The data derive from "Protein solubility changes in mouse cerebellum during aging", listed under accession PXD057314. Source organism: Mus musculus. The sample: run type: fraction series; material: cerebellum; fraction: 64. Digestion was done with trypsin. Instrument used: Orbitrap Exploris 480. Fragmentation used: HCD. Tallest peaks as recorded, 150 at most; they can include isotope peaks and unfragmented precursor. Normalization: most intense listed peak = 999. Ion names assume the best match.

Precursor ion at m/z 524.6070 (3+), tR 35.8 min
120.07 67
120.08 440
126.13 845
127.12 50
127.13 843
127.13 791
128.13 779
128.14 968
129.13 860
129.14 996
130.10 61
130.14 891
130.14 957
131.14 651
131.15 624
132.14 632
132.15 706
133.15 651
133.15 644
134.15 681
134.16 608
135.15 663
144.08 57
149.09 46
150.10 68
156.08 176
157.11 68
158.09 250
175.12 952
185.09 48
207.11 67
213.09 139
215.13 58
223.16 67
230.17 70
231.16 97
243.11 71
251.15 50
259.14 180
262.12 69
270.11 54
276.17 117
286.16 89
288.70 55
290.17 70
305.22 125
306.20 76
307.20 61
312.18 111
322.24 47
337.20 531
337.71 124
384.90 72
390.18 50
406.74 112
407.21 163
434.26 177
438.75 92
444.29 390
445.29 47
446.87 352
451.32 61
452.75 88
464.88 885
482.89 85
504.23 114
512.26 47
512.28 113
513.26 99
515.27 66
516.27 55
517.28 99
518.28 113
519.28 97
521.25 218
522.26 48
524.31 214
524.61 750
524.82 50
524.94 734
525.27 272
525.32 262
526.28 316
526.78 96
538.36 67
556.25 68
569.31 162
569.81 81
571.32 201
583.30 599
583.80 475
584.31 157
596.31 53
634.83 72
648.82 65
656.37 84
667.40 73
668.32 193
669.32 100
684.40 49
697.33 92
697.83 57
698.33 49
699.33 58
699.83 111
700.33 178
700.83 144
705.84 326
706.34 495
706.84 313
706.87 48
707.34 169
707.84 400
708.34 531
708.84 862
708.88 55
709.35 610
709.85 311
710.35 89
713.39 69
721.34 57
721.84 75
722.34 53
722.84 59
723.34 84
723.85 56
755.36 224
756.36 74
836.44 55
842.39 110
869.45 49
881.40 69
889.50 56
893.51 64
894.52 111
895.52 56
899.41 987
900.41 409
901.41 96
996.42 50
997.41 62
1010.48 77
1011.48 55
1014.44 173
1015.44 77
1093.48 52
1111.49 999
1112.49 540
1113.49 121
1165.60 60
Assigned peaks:
y1: 175.12
y2: 276.17
y3: 407.21
y4: 521.25
y5: 668.32
y6: 755.36
y7: 842.39
y8: 899.41
y9: 1014.44
y10: 1111.49
y10(2+): 556.25
b1(2+): 231.16
b3(2+): 337.20
b6(2+): 452.75
b7(2+): 526.28
b8: 1165.60
b8(2+): 583.30
b9(2+): 648.82
y1-H2O: 157.11
y1-NH3: 158.09
y2-NH3: 259.14
y3-NH3: 390.18
y4-NH3: 504.23
y8-H2O: 881.40
y9-H2O: 996.42
y9-NH3: 997.41
y10-H2O: 1093.48
b3-NH3: 656.37
b4-NH3: 713.39
b7-H2O(2+): 517.28
precursor(3+): 524.61
internal PD-CO: 185.09
internal PD: 213.09
internal FN: 262.12
internal PDG: 270.11
imm F: 120.08
tag ion: 305.22
tag reporter: 126.13
tag reporter: 127.12
tag reporter: 127.13
tag reporter: 127.13
tag reporter: 128.13
tag reporter: 128.14
tag reporter: 129.13
tag reporter: 129.14
tag reporter: 130.14
tag reporter: 130.14
tag reporter: 131.14
tag reporter: 131.15
tag reporter: 132.14
tag reporter: 132.15
tag reporter: 133.15
tag reporter: 133.15
tag reporter: 134.15
tag reporter: 134.16
tag reporter: 135.15
b3(2+) isotope: 337.71
y4 isotope: 522.26
precursor(3+) isotope: 524.94
precursor(3+) 2nd isotope: 525.27
b7(2+) isotope: 526.78
b8(2+) isotope: 583.80
b8(2+) 2nd isotope: 584.31
y5 isotope: 669.32
y6 isotope: 756.36
y8 isotope: 900.41
y8 2nd isotope: 901.41
y9 isotope: 1015.44
y10 isotope: 1112.49
y10 2nd isotope: 1113.49
Possible sequences: {"[+304.2071]-RPDGSSFNMTR": 0.99}
Elemental formula: C59[13C]7H107N19[15N]2O21S; Matched intensity: 70%; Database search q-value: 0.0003; Protein match: Fructose-bisphosphate aldolase (Aldoa, A6ZI44); Protein positions: 5-15; Organism: Mus musculus; Observed mass: 1570.799 Da; Residues whose order the peaks leave open: none